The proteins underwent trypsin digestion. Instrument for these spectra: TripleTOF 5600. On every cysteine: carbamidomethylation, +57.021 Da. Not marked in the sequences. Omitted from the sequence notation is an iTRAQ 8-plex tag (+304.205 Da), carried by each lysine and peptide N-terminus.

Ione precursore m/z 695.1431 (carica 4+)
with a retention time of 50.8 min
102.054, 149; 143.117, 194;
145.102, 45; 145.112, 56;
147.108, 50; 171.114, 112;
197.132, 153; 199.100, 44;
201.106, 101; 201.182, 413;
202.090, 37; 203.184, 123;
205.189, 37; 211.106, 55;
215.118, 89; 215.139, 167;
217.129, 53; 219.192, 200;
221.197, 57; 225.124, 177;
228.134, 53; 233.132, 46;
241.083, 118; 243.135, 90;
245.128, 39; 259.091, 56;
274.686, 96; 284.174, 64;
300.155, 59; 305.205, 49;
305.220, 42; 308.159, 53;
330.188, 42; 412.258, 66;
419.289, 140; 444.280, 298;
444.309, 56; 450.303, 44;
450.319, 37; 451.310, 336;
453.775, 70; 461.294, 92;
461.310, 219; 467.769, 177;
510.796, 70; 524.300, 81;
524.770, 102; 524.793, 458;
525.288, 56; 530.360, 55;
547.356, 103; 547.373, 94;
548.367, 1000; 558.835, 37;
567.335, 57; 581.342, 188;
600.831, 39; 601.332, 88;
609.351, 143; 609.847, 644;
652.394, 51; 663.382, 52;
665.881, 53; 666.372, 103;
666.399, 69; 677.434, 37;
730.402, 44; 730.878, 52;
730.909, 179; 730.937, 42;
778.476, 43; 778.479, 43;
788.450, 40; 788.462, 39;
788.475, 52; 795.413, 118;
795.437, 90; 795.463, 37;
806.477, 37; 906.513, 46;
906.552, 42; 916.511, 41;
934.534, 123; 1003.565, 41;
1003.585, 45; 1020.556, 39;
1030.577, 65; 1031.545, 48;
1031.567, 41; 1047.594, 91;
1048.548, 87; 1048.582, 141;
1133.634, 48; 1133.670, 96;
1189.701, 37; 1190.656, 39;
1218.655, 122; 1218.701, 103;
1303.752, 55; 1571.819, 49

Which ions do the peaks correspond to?
102.054 → E immonium
215.139 → int LE-CO
225.124 → int LE-H2O
228.134 → int NL
241.083 → int EE-H2O
243.135 → int LE
245.128 → int PF
259.091 → int EE
274.686 → y2++
300.155 → int GLE
451.310 → y1
461.310 → b1
467.769 → b5++
524.793 → b6++
530.360 → a2
548.367 → y2
581.342 → b7++
600.831 → b8-H2O++
601.332 → b8-NH3++
609.847 → b8++
663.382 → y3
666.399 → b9++
677.434 → a3
730.909 → b10++
778.479 → a4
788.475 → b4-H2O
795.437 → b11++
806.477 → b4
916.511 → b5-H2O
934.534 → b5
1030.577 → b6-H2O
1031.567 → b6-NH3
1048.582 → b6
1218.701 → b8
1571.819 → b11-H2O

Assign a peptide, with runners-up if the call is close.
RPFTQNLGLEELGIELDPK, probability 99%

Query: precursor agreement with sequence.
A theoretical m/z of 695.1469 puts the error at -5.5 ppm.

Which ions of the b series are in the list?
b1, b4, b5, b6, b7, b8, b9, b10 and b11.